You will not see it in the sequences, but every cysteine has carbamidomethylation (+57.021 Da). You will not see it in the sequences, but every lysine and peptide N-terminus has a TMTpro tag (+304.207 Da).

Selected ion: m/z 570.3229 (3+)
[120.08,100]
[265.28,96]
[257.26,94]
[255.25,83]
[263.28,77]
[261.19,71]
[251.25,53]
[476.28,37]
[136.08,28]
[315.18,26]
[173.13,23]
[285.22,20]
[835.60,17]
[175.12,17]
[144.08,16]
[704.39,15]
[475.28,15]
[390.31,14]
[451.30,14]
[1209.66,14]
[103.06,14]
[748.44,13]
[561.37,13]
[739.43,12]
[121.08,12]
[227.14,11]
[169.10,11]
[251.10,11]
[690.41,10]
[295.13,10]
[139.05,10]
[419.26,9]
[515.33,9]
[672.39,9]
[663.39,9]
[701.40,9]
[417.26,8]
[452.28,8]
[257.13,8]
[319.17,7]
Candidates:
* GNITFDEIVGIAR, probability 50%
Observed mass: 1707.947 Da
Ions assigned:
[120.08,100] imm F
[265.28,96] none
[257.26,94] none
[255.25,83] none
[263.28,77] none
[261.19,71] none
[251.25,53] none
[476.28,37] b_2+
[136.08,28] none
[315.18,26] none
[173.13,23] none
[285.22,20] none
[835.60,17] none
[175.12,17] y_1+
[144.08,16] none
[704.39,15] none
[475.28,15] none
[390.31,14] none
[451.30,14] none
[1209.66,14] none
[103.06,14] none
[748.44,13] none
[561.37,13] a_3+
[739.43,12] none
[121.08,12] none
[227.14,11] none
[169.10,11] none
[251.10,11] none
[690.41,10] b_4+
[295.13,10] none
[139.05,10] none
[419.26,9] none
[515.33,9] y_5+
[672.39,9] b_4-H2O+
[663.39,9] none
[701.40,9] none
[417.26,8] none
[452.28,8] none
[257.13,8] none
[319.17,7] none

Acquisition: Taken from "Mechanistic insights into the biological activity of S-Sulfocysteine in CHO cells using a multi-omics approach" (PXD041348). The sample originates from Cricetulus griseus. Sample details: run type: fraction series; strain: CHO-K1 GS; material: cells; extract: tryptic peptides, high pH reversed-phase fraction; fraction: fraction 3. For digestion, trypsin was used. The spectra were recorded on timsTOF Pro.